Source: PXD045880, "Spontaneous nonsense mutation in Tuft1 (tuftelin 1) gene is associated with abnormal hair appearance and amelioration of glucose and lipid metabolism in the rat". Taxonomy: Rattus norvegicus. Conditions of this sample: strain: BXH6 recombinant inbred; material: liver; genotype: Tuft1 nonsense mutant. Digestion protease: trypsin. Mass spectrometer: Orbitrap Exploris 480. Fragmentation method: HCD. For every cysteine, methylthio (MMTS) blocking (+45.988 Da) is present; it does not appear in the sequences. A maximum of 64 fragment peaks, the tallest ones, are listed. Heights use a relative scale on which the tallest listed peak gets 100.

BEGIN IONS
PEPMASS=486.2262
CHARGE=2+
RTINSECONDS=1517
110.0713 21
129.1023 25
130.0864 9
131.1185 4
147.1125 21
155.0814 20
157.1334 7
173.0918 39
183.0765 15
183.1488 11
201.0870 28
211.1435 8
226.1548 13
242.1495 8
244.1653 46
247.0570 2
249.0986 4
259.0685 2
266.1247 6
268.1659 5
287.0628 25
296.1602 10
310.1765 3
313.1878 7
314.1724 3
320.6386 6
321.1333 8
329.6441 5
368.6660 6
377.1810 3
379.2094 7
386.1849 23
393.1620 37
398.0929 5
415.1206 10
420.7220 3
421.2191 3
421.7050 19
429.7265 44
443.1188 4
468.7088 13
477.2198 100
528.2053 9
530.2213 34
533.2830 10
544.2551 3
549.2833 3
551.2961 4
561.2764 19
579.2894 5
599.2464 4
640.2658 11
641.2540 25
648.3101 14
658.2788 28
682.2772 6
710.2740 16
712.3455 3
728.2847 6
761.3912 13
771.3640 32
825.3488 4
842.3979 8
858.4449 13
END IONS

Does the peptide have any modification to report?
The answer is no.

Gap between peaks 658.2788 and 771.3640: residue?
A difference of 113.0852 is observed; it matches leucine or isoleucine (L/I), residue mass 113.0841.

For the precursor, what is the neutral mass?
Applying (m/z − 1.00728) × 2 yields 970.438 Da.

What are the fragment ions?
{"147.1125": "y1 +K", "244.1653": "y2 +P", "393.1620": "y3 +C", "530.2213": "y4 +H", "658.2788": "y5 +Q", "329.6441": "y5++", "771.3640": "y6 +L", "386.1849": "y6++", "842.3979": "y7 +A", "421.7050": "y7++", "201.0870": "b2 +EA", "314.1724": "b3 +L", "579.2894": "b5 +QH", "728.2847": "b6 +C", "129.1023": "y1-H2O", "130.0864": "y1-NH3", "226.1548": "y2-H2O", "641.2540": "y5-NH3", "321.1333": "y5-NH3++", "183.0765": "b2-H2O", "296.1602": "b3-H2O", "561.2764": "b5-H2O", "710.2740": "b6-H2O", "173.0918": "a2", "551.2961": "a5", "477.2198": "parent-H2O++", "242.1495": "LQ internal", "247.0570": "CP internal", "259.0685": "HC-CO internal", "266.1247": "QH internal", "287.0628": "HC internal", "313.1878": "ALQ internal", "379.2094": "LQH internal", "415.1206": "QHC internal", "528.2053": "LQHC internal", "110.0713": "immonium H"}

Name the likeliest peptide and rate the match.
EALQHCPK
ID confidence: 99%

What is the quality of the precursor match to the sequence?
The calculated m/z comes out at 486.2255, for an error of +1.4 ppm.

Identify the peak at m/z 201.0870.
The ion b2 gives the peak at m/z 201.0870; it corresponds to the first 2 residues (EA), charge 1+.

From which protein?
Alanine--glyoxylate aminotransferase (Agxt, P09139), residues 404 to 411.